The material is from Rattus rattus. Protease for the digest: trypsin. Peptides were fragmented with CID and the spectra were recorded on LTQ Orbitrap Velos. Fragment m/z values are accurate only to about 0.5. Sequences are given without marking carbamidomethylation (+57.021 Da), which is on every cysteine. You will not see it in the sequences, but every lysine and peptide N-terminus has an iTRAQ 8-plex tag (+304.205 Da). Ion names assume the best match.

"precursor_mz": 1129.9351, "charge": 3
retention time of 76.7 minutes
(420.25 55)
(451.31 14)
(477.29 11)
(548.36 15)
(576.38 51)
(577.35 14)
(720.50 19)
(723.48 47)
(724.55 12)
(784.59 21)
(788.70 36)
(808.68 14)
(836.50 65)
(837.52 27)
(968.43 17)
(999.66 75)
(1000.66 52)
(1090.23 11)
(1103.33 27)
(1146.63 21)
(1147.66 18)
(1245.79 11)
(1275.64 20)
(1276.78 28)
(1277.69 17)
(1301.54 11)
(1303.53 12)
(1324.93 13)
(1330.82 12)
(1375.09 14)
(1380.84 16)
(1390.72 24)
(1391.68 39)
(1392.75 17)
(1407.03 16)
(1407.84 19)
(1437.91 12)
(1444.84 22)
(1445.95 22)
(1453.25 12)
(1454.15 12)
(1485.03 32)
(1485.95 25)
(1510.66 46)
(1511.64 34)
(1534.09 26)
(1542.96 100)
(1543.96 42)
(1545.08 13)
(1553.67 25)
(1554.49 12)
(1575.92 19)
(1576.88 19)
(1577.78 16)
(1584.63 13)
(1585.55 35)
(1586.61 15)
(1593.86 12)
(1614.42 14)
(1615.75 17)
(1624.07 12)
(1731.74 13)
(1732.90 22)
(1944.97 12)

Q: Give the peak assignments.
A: b1 at 420.25, y1 at 451.31, b2 at 477.29, a3 at 548.36, b3 at 576.38, b3 13C at 577.35, b4 at 723.48, b4 13C at 724.55, y4 at 784.59, b11^2+ at 788.70, b5 at 836.50, b5 13C at 837.52, y13^2+ or b6 at 999.66, b7 at 1146.63, b7 13C at 1147.66, b8 at 1275.64, y17^2+ at 1276.78, y6 at 1330.82, b9 at 1390.72, y19^2+ at 1407.03, y7 at 1444.84, y7 13C at 1445.95, y21^2+ at 1485.03, y8 at 1543.96, y8 13C at 1545.08, b11 at 1575.92, b11 13C at 1576.88, b12-NH3 at 1615.75, b13 at 1731.74

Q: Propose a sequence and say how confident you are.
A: DGVFLYFEDNAGVIVNNKGEM[Oxidation]K
Certainty: 99%
Other candidates: nothing close